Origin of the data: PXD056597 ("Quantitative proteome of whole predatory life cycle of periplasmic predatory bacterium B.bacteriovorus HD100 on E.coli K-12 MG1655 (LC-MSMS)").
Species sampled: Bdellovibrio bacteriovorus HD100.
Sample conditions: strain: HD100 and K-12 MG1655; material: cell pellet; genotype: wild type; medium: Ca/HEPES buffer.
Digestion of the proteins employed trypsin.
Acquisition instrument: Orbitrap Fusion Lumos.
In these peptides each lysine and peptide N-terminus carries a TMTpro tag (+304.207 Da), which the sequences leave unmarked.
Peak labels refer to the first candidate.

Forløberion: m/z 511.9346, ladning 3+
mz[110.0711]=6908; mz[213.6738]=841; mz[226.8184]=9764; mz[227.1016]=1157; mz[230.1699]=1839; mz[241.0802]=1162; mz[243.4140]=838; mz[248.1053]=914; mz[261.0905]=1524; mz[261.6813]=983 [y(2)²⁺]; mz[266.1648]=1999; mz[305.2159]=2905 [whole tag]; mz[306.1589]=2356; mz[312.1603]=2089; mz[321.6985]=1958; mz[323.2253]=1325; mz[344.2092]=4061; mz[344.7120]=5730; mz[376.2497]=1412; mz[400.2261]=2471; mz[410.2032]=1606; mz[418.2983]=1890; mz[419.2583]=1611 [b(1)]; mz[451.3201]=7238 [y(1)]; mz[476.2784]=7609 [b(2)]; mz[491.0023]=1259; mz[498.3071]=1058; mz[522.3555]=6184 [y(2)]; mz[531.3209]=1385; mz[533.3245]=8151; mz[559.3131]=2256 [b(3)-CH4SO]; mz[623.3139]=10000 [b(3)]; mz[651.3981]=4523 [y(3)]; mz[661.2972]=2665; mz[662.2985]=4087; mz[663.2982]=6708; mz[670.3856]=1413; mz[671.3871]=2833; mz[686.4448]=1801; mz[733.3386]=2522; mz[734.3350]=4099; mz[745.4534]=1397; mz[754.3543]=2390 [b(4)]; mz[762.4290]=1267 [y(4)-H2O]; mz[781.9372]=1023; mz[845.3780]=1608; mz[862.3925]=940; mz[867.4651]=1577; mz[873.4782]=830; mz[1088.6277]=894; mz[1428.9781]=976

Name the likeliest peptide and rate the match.
NGM(+15.99)MEEAK [99%]